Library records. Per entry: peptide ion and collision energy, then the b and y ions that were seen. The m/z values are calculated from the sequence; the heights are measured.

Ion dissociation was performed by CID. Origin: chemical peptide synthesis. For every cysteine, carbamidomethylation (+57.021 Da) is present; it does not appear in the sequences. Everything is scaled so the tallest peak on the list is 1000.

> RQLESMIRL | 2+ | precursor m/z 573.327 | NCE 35
495.276 ... 118 = y8 2+
507.779 ... 1000 = b8 2+
527.294 ... 471 = b4
532.328 ... 59 = y4
614.326 ... 59 = b5
619.360 ... 412 = y5
745.366 ... 294 = b6
748.402 ... 59 = y6
858.450 ... 294 = b7
861.486 ... 118 = y7
989.545 ... 235 = y8

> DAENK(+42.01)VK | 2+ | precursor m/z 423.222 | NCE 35
147.113 ... 250 = y1
187.071 ... 420 = b2
246.181 ... 190 = y2
300.635 ... 40 = b5 2+
316.114 ... 180 = b3
330.190 ... 110 = y5 2+
350.169 ... 30 = b6 2+
365.708 ... 190 = y6 2+
416.287 ... 500 = y3
430.157 ... 40 = b4
530.330 ... 630 = y4
600.262 ... 120 = b5
659.372 ... 1000 = y5
699.331 ... 340 = b6

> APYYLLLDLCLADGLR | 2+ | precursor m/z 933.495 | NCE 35
332.160 ... 20 = b3
345.224 ... 210 = y3
460.251 ... 180 = y4
495.224 ... 70 = b4
531.289 ... 190 = y5
608.308 ... 180 = b5
644.373 ... 210 = y6
721.392 ... 400 = b6
804.403 ... 530 = y7
834.476 ... 340 = b7
849.450 ... 20 = y14 2+
897.977 ... 20 = y15 2+
917.487 ... 370 = y8
949.503 ... 160 = b8
1032.514 ... 1000 = y9
1062.587 ... 170 = b9
1145.598 ... 790 = y10
1222.618 ... 90 = b10
1258.682 ... 510 = y11
1335.702 ... 100 = b11
1371.766 ... 190 = y12
1406.739 ... 110 = b12
1521.766 ... 80 = b13
1534.830 ... 70 = y13
1578.787 ... 10 = b14
1691.871 ... 50 = b15
1697.893 ... 20 = y14

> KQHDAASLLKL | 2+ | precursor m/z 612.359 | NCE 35
257.161 ... 60 = b2
260.197 ... 190 = y2
287.202 ... 20 = y5 2+
322.721 ... 10 = y6 2+
369.680 ... 20 = b7 2+
373.281 ... 60 = y3
394.220 ... 70 = b3
426.222 ... 210 = b8 2+
482.764 ... 330 = b9 2+
484.282 ... 90 = y9 2+
486.365 ... 40 = y4
509.247 ... 200 = b4
546.812 ... 870 = b10 2+
548.311 ... 250 = y10 2+
573.397 ... 110 = y5
580.284 ... 480 = b5
644.434 ... 50 = y6
651.321 ... 110 = b6
715.471 ... 230 = y7
738.353 ... 90 = b7
830.498 ... 110 = y8
851.437 ... 250 = b8
964.521 ... 1000 = b9
967.557 ... 340 = y9
1092.616 ... 20 = b10
1095.616 ... 120 = y10

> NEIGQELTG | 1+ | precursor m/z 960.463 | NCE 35
357.177 ... 110 = b3
414.198 ... 30 = b4
419.214 ... 30 = y4
542.257 ... 180 = b5
547.272 ... 50 = y5
604.294 ... 200 = y6
671.299 ... 580 = b6
717.378 ... 670 = y7
784.384 ... 930 = b7
846.420 ... 60 = y8
885.431 ... 1000 = b8

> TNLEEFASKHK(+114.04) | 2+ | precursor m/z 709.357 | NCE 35
216.098 ... 160 = b2
261.156 ... 320 = y1
329.182 ... 190 = b3
342.693 ... 40 = y5 2+
398.215 ... 530 = y2
416.227 ... 80 = y6 2+
458.225 ... 250 = b4
480.749 ... 150 = y7 2+
526.310 ... 200 = y3
545.270 ... 320 = y8 2+
579.283 ... 100 = b10 2+
587.267 ... 250 = b5
601.812 ... 1000 = y9 2+
613.342 ... 880 = y4
658.833 ... 300 = y10 2+
684.379 ... 950 = y5
734.336 ... 120 = b6
805.373 ... 140 = b7
831.447 ... 930 = y6
892.405 ... 50 = b8
960.490 ... 760 = y7
1020.500 ... 70 = b9
1089.532 ... 500 = y8
1157.559 ... 130 = b10
1202.616 ... 120 = y9

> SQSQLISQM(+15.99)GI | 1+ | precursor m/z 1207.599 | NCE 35
336.159 ... 10 = y3
431.188 ... 50 = b4
464.217 ... 140 = y4
544.273 ... 170 = b5
551.249 ... 880 = y5
657.357 ... 690 = b6
664.333 ... 690 = y6
744.389 ... 280 = b7
777.417 ... 380 = y7
872.447 ... 380 = b8
905.476 ... 240 = y8
992.508 ... 580 = y9
1019.483 ... 1000 = b9
1076.504 ... 260 = b10
1120.567 ... 10 = y10

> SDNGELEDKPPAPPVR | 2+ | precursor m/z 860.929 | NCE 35
371.240 ... 10 = y3
468.293 ... 250 = y4
503.173 ... 30 = b5
539.330 ... 20 = y5
543.241 ... 20 = b10 2+
553.304 ... 10 = y10 2+
609.846 ... 40 = y11 2+
616.257 ... 30 = b6
636.383 ... 70 = y6
674.367 ... 20 = y12 2+
702.878 ... 40 = y13 2+
733.436 ... 1000 = y7
745.300 ... 50 = b7
759.899 ... 400 = y14 2+
817.413 ... 20 = y15 2+
976.557 ... 140 = y9
988.422 ... 80 = b9
1085.475 ... 20 = b10
1105.600 ... 100 = y10
1218.684 ... 90 = y11
1253.564 ... 120 = b12
1546.738 ... 20 = b15

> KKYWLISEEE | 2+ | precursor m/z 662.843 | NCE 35
257.197 ... 50 = b2
277.103 ... 110 = y2
406.146 ... 30 = y3
416.758 ... 20 = b6 2+
420.261 ... 60 = b3
460.274 ... 30 = b7 2+
493.178 ... 230 = y4
524.795 ... 50 = b8 2+
589.316 ... 380 = b9 2+
598.795 ... 170 = y9 2+
606.262 ... 340 = y5
719.346 ... 350 = y6
832.508 ... 1000 = b6
905.425 ... 70 = y7
919.540 ... 180 = b7
1048.583 ... 280 = b8
1068.488 ... 60 = y8
1177.625 ... 180 = b9
1196.583 ... 80 = y9

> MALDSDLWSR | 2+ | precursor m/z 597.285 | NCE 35
175.119 ... 100 = y1
203.085 ... 260 = b2
262.151 ... 190 = y2
316.169 ... 250 = b3
431.196 ... 270 = b4
439.704 ... 10 = y7 2+
448.230 ... 390 = y3
496.246 ... 430 = y8 2+
518.228 ... 90 = b5
531.764 ... 70 = y9 2+
561.314 ... 200 = y4
633.255 ... 110 = b6
676.341 ... 250 = y5
746.339 ... 170 = b7
763.373 ... 540 = y6
878.400 ... 920 = y7
932.418 ... 190 = b8
991.484 ... 1000 = y8
1019.450 ... 50 = b9
1062.521 ... 200 = y9

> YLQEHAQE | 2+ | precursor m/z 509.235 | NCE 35
148.060 ... 100 = y1
242.611 ... 10 = y4 2+
276.119 ... 60 = y2
277.155 ... 550 = b2
347.156 ... 60 = y3
371.680 ... 130 = b6 2+
405.213 ... 170 = b3
427.704 ... 340 = y7 2+
435.709 ... 800 = b7 2+
484.215 ... 140 = y4
534.256 ... 40 = b4
613.258 ... 310 = y5
671.315 ... 170 = b5
741.316 ... 1000 = y6
742.352 ... 530 = b6
854.400 ... 90 = y7
870.410 ... 750 = b7

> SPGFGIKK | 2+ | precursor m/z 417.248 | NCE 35
147.113 ... 180 = y1
185.092 ... 270 = b2
242.114 ... 100 = b3
275.208 ... 90 = y2
325.205 ... 430 = y6 2+
344.195 ... 130 = b7 2+
373.732 ... 1000 = y7 2+
388.292 ... 170 = y3
389.182 ... 560 = b4
445.313 ... 220 = y4
446.203 ... 140 = b5
559.287 ... 170 = b6
592.382 ... 180 = y5
649.403 ... 550 = y6
687.382 ... 200 = b7
746.456 ... 30 = y7

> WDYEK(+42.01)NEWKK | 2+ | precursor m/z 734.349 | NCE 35
275.208 ... 30 = y2
302.114 ... 80 = b2
437.743 ... 30 = y6 2+
461.287 ... 120 = y3
465.177 ... 170 = b3
502.264 ... 20 = y7 2+
583.796 ... 1000 = y8 2+
590.330 ... 70 = y4
594.219 ... 50 = b4
641.309 ... 200 = y9 2+
661.296 ... 20 = b9 2+
704.373 ... 190 = y5
764.325 ... 50 = b5
874.478 ... 310 = y6
878.368 ... 30 = b6
1003.521 ... 210 = y7
1007.411 ... 90 = b7
1166.584 ... 250 = y8
1193.490 ... 70 = b8
1281.611 ... 70 = y9
1321.585 ... 70 = b9

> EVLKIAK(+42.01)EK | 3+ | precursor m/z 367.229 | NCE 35
223.634 ... 26 = y3 2+
259.153 ... 90 = y4 2+
276.155 ... 90 = y2
315.695 ... 321 = y5 2+
379.742 ... 949 = y6 2+
436.284 ... 423 = y7 2+
446.261 ... 1000 = y3
517.298 ... 231 = y4
630.382 ... 26 = y5